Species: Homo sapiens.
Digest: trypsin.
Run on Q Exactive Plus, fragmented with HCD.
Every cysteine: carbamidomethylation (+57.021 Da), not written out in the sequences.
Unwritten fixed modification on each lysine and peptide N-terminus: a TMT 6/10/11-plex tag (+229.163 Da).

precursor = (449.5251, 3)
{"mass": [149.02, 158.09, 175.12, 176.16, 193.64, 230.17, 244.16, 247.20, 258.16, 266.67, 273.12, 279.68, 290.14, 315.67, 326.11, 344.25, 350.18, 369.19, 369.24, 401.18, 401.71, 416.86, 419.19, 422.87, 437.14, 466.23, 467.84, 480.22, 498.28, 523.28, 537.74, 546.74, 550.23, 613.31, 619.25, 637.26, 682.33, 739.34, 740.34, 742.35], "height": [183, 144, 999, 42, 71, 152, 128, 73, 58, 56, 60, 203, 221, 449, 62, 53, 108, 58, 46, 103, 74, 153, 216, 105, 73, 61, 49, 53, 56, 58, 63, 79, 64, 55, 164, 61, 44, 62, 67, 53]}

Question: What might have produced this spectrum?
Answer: REDS[Phospho]MEDR 0.99

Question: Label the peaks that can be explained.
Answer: y(1) at 175.12, b(3) 2+ at 315.67, y(2) at 290.14, y(3) at 419.19, y(5)-H3PO4 at 619.25, precursor-H3PO4 3+ at 416.86, whole tag at 230.17, y(1)-NH3 at 158.09, b(4)-H3PO4 2+ at 350.18, y(3)-H2O at 401.18, b(1) 2+ at 193.64, y(4) at 550.23, b(7)-H3PO4 2+ at 537.74, y(2)-NH3 at 273.12, b(2) 2+ at 258.16, b(2)-NH3 at 498.28, b(3)-NH3 at 613.31, b(6)-H3PO4 2+ at 480.22

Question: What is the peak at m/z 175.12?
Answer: At m/z 175.12: y(1), corresponding to the last residue (R), charge 1+.

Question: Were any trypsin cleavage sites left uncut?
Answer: 1 altogether: after R1.

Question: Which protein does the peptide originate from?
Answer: Cyclin-dependent kinase 11A (CDK11A, Q9UQ88), residues 69 to 76; the same sequence is also encoded elsewhere (other genes: 1).